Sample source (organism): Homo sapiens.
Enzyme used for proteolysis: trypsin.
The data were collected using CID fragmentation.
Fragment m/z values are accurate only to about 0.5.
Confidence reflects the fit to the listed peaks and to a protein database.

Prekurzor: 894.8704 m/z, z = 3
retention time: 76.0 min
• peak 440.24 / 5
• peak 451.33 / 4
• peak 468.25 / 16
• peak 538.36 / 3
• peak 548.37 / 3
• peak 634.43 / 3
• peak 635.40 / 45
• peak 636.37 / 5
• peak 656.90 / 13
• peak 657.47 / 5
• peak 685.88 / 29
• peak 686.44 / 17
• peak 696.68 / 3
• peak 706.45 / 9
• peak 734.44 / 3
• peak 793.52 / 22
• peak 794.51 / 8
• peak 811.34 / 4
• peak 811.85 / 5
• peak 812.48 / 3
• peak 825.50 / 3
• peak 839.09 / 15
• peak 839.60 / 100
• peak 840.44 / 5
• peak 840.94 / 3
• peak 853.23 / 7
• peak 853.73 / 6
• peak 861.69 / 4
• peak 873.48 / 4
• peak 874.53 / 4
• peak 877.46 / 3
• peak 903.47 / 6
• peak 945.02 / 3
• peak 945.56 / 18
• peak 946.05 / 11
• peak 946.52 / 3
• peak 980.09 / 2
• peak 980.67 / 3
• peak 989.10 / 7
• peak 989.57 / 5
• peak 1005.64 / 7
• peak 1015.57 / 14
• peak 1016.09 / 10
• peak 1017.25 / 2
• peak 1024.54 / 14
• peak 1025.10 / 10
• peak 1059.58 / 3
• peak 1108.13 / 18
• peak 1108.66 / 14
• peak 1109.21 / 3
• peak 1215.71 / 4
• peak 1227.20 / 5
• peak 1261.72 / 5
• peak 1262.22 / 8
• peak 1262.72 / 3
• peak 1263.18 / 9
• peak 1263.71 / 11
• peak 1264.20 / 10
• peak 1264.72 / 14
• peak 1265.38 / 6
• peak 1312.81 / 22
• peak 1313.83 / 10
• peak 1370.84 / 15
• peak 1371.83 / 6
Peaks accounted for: 451.33 is y1, 538.36 is y2, 635.40 is y3, 706.45 is y4, 793.52 is y5, 1005.64 is y7, 1215.71 is y9, 1312.81 is y10, 656.90 is y10 2+, 945.02 is y13 2+, 1059.58 is y15 2+, 1108.66 is y16 2+, 468.25 is b1, 1370.84 is b7, 685.88 is b7 2+, 734.44 is b8 2+, 839.60 is b10 2+, 946.05 is b12 2+, 989.10 is b13 2+, 1024.54 is b14 2+, 874.53 is y6-H2O, 980.09 is b13-H2O 2+, 1015.57 is b14-H2O 2+, 440.24 is a1, 636.37 is y3 M+1, 1313.83 is y10 M+1, 1371.83 is b7 M+1
Top candidate: (+304.21)-YPTQSGK(+304.21)PPLLVSAPSK(+304.21) (prob. 0.99)
Mods: a TMTpro tag on the N-terminus, a TMTpro tag on K7 and a TMTpro tag on K17
Molecular formula: C105[13C]21H207N23[15N]6O33
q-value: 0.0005
Species: Homo sapiens
Measured neutral mass: 2681.589 Da